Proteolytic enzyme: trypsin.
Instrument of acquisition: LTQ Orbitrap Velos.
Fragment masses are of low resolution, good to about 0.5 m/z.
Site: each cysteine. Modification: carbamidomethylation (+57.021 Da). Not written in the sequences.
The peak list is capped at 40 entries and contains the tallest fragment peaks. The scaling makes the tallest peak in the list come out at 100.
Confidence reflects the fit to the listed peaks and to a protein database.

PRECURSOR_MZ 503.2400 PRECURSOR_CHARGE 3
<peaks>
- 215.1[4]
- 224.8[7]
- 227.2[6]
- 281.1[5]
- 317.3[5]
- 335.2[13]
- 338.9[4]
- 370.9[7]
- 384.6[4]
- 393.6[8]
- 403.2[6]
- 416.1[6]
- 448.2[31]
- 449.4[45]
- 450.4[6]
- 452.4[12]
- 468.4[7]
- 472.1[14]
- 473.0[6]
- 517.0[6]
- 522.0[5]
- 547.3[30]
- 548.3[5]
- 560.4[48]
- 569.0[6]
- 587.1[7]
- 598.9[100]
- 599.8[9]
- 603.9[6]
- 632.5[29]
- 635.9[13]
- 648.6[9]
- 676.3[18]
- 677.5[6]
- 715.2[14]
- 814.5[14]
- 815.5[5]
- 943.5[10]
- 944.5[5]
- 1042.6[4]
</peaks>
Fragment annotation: y2 +CR at 335.2 | y3 +L at 448.2 | y3++ at 224.8 | y4 +V at 547.3 | y5 +E at 676.3 | y7++ +KV at 452.4 | y8++ +E at 517.0 | y9++ +S at 560.4 | y10++ +S at 603.9 | y11++ +G at 632.5 | b2-H2O at 227.2 | b7-H2O at 715.2 | b9-H2O at 943.5 | b9-H2O++ at 472.1 | y4 isotope at 548.3 | y5 isotope at 677.5 | b9-H2O isotope at 944.5
Sequence: EDGSSEKVEVLCR (prob. 99%)
PTMs: only the fixed ones
Elemental formula: C60H102N18O25S
Mass error: -0.2 ppm
Bond coverage: 9 of 12
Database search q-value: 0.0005